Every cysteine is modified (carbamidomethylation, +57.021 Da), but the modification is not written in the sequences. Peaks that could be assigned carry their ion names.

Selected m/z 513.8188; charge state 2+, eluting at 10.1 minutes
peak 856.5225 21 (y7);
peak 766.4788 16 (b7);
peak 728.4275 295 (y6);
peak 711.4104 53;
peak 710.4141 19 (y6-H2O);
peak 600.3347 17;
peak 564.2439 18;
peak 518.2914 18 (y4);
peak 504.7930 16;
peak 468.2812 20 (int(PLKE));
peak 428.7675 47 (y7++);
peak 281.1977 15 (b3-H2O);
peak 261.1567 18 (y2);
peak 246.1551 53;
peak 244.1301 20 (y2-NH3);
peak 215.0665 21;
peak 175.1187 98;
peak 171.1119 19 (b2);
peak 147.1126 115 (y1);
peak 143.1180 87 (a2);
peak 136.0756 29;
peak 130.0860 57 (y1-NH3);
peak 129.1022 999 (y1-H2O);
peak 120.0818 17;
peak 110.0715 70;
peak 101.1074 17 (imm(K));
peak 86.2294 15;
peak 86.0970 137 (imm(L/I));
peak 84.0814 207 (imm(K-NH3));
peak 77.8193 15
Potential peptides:
1) GLKPLKENK [0.99]
PTMs: none; Chemical formula: C46H83N13O13; Mass error: -0.3 ppm; Intensity explained: 83%; Backbone bonds with an ion: 5 of 8; From protein: Glutamate--cysteine ligase (100121797, A0A7M7G6R7); Species: Nasonia vitripennis; Measured neutral mass: 1025.623 Da

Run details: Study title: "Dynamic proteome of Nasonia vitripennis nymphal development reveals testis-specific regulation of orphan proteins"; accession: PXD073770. The sample under study is from Nasonia vitripennis. Peptides were generated by digestion with trypsin. The peptides were measured on Q Exactive HF.